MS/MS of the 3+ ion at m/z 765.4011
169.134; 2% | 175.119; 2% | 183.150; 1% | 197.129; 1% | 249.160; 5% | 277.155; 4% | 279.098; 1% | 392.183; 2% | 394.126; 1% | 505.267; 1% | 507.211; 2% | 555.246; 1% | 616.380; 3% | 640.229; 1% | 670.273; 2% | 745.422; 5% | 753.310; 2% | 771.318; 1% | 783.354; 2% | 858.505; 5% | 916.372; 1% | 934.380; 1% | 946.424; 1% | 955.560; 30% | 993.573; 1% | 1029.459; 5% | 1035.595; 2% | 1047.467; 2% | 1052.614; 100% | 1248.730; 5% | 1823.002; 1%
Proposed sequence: [Carbamyl]-ADLEMQIESLKEELAYLKK [10%] or ADLEMQIESLK[Carbamyl]EELAYLKK [10%] or ADLEMQIESLKEELAYLKK[Carbamyl] [5%]
Peak labels (best match):
169.134; 2% ? | 175.119; 2% ? | 183.150; 1% ? | 197.129; 1% ? | 249.160; 5% ? | 277.155; 4% ? | 279.098; 1% ? | 392.183; 2% ? | 394.126; 1% ? | 505.267; 1% ? | 507.211; 2% ? | 555.246; 1% ? | 616.380; 3% ? | 640.229; 1% ? | 670.273; 2% ? | 745.422; 5% ? | 753.310; 2% ? | 771.318; 1% ? | 783.354; 2% ? | 858.505; 5% ? | 916.372; 1% ? | 934.380; 1% ? | 946.424; 1% ? | 955.560; 30% ? | 993.573; 1% y8 | 1029.459; 5% ? | 1035.595; 2% ? | 1047.467; 2% ? | 1052.614; 100% ? | 1248.730; 5% ? | 1823.002; 1% y15

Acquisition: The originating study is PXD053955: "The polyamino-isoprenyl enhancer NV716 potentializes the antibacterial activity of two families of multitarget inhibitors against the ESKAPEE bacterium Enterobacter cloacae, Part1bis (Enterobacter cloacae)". The sample derives from Enterobacter cloacae. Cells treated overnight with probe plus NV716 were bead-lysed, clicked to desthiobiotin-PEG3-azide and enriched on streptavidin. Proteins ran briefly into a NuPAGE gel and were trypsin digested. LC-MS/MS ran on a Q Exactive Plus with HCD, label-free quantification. Sample details: strain: ATCC 23355; material: cell lysate; extract: streptavidin enrichment of click-labelled proteins. Proteolysis: trypsin. Data were collected on Q Exactive Plus. Processing: isotope clusters collapsed and converted to charge 1; other peaks left as measured.